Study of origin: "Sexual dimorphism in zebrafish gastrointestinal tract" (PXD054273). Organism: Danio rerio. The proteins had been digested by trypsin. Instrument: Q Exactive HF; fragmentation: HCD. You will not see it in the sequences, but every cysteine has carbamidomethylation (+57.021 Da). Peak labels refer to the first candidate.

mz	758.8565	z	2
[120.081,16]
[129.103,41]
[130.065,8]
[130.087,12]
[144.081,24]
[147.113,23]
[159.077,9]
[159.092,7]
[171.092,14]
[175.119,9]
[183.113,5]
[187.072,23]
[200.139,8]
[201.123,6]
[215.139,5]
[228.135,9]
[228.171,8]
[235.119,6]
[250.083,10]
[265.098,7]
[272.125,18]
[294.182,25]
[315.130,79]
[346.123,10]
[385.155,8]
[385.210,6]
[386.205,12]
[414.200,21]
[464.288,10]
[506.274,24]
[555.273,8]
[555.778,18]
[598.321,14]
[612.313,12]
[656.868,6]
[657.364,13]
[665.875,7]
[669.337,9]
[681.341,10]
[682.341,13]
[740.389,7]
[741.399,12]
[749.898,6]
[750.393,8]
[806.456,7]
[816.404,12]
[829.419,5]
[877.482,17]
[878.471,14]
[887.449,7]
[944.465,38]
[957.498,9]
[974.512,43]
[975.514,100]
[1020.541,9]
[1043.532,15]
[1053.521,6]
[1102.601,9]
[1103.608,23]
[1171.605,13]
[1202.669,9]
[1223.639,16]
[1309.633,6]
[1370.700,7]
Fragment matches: {"175.119": "y1 +R", "506.274": "y4 +PFS", "669.337": "y5 +Y", "816.404": "y6 +F", "887.449": "y7 +A", "944.465": "y8 +G", "1043.532": "y9 +V", "346.123": "b2 +[Formyl]-WM", "120.081": "imm. F", "159.092": "imm. W"}
Best candidate: [Formyl]-WMQVGAFYPFSR, probability 85%
PTMs: formylation on the N-terminus; Chemical formula: C73H97N17O17S; Bonds covered: 8 of 11; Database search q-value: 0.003; From protein: Sucrase-isomaltase, intestinal (si, A0AC58HWA7); Location: 636-647; Neutral mass: 1515.698 Da